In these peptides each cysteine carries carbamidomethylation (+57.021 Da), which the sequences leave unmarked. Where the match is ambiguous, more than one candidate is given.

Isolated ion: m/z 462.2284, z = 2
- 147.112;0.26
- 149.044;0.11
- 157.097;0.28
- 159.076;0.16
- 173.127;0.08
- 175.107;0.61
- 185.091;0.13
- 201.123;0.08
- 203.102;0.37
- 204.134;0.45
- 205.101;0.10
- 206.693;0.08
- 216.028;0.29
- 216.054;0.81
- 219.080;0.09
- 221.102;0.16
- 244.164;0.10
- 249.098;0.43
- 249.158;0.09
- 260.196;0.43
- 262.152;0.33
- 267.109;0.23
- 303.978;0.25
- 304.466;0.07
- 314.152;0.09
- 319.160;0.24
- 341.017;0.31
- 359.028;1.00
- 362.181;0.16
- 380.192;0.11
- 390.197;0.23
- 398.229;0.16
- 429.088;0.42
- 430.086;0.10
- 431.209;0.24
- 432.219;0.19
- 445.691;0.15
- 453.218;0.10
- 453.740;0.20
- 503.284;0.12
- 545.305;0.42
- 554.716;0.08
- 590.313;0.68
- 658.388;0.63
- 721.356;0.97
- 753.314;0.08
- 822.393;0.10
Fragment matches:
147.112: y1 +K
204.134: y2 +G
319.160: y3 +D
390.197: y4 +A
503.284: y5 +L
590.313: y6 +S
721.356: y7 +M
822.393: y8 +T
203.102: b2 +TT
185.091: b2-H2O
175.107: a2
453.218: p-H2O^2+
Candidate sequences:
1. TTMSLADGK, probability 99%
Elemental formula: C37H66N10O15S; Share of listed intensity explained: 33%; Bond coverage: 8 of 8; Organism: Danio rerio; Neutral mass: 922.442 Da

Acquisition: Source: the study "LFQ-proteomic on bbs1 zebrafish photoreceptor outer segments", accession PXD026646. The sample material stems from Danio rerio. Study of the role of Bbs1/BBSome in zebrafish photoreceptor outer segment protein composition. Outer segments were mechanically isolated and sucrose-gradient enriched from adult (5 month) zygotic bbs1 mutants and wild-type sibling controls (4 pooled samples each) and analysed by label-free quantitative proteomics. Sample details: material: photoreceptor outer segments (retina); genotype: wild type sibling; time: adult, 5 months; extract: sucrose gradient enriched outer segments. Proteins were digested with trypsin. Run on Q Exactive HF, fragmented with HCD.